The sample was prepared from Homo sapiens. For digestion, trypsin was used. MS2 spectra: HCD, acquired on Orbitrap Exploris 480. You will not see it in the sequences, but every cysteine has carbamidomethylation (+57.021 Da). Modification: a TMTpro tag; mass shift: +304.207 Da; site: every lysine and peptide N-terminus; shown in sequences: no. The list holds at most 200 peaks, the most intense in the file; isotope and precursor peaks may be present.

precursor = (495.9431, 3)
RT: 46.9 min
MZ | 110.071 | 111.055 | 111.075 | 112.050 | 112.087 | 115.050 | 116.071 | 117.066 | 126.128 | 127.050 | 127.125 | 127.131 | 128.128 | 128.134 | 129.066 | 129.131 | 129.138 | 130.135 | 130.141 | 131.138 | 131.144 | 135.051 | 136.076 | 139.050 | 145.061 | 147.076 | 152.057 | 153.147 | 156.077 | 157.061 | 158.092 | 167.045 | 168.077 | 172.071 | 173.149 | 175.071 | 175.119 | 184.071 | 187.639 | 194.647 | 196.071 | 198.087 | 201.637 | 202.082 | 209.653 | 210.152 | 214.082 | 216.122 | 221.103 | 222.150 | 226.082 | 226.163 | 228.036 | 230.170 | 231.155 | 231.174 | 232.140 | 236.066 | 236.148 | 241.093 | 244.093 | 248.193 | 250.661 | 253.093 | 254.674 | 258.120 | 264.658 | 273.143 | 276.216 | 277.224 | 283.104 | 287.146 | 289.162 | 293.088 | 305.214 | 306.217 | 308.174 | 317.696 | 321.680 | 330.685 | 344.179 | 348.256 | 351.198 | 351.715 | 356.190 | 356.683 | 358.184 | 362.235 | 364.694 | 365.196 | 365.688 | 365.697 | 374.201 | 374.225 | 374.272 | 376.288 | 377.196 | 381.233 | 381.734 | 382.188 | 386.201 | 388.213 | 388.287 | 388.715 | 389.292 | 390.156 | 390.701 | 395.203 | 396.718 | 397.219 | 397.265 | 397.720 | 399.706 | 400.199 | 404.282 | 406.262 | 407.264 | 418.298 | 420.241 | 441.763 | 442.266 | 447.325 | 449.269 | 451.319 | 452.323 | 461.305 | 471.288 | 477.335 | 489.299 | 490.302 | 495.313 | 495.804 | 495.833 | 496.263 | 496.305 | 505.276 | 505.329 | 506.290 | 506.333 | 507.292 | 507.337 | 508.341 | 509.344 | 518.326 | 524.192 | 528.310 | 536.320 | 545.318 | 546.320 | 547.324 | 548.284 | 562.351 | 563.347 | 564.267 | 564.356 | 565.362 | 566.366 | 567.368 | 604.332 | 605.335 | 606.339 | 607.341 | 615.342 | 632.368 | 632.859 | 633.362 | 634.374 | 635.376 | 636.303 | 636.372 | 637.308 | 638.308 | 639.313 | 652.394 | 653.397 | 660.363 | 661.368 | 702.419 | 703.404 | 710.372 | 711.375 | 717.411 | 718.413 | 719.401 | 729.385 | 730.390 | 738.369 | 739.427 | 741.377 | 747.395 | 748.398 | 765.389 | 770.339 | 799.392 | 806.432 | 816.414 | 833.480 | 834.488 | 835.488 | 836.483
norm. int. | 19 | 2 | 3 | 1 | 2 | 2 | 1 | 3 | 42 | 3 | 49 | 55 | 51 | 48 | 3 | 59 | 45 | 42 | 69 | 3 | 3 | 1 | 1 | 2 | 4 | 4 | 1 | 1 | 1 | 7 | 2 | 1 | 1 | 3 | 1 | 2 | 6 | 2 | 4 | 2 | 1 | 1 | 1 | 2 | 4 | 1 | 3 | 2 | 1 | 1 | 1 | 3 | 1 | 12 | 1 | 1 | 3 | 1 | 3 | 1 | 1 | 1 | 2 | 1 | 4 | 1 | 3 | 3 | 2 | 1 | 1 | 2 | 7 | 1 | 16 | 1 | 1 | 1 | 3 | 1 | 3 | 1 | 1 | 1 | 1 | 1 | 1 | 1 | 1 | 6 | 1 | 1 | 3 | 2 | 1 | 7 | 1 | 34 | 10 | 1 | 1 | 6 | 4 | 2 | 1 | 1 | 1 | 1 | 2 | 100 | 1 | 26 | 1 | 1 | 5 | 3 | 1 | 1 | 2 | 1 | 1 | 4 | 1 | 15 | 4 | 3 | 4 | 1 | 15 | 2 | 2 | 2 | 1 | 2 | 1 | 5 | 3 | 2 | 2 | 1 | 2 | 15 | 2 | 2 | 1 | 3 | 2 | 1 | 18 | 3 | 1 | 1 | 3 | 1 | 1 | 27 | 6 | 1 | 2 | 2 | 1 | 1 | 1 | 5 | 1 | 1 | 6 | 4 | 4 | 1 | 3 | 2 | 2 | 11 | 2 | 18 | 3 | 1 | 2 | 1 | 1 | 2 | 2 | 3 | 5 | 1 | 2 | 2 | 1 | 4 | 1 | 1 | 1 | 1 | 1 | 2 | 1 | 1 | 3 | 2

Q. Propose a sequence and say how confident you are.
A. PSGNSSSGGK (0.99)

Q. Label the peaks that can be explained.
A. {"126.128": "reporter", "127.125": "reporter", "127.131": "reporter", "128.128": "reporter", "128.134": "reporter", "129.131": "reporter", "129.138": "reporter", "130.135": "reporter", "130.141": "reporter", "131.138": "reporter", "131.144": "reporter", "184.071": "internal SGG-H2O", "202.082": "internal SGG", "226.163": "y1 2+", "254.674": "y2 2+", "305.214": "whole tag", "306.217": "whole tag M+1", "317.696": "y4-H2O 2+", "374.272": "a1", "451.319": "y1", "452.323": "y1 M+1", "461.305": "a2", "471.288": "b2-H2O", "489.299": "b2", "490.302": "b2 M+1", "508.341": "y2", "509.344": "y2 M+1", "518.326": "a3", "528.310": "b3-H2O", "546.320": "b3", "547.324": "b3 M+1", "565.362": "y3", "566.366": "y3 M+1", "567.368": "y3 M+2", "632.368": "a4", "652.394": "y4", "653.397": "y4 M+1", "660.363": "b4", "661.368": "b4 M+1", "719.401": "a5", "729.385": "b5-H2O", "730.390": "b5-H2O M+1", "739.427": "y5", "747.395": "b5", "748.398": "b5 M+1", "816.414": "b6-H2O"}

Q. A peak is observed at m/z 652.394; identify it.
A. At m/z 652.394 the ion is y4, which denotes the last 4 residues (SGGK), charge 1+.

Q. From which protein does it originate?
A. Putative PIN1-like protein (PIN1P1, O15428), residues 37 to 46 (other genes whose proteins hold it: 1).

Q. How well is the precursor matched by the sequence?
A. The expected m/z is 495.9433, making the error -0.4 ppm.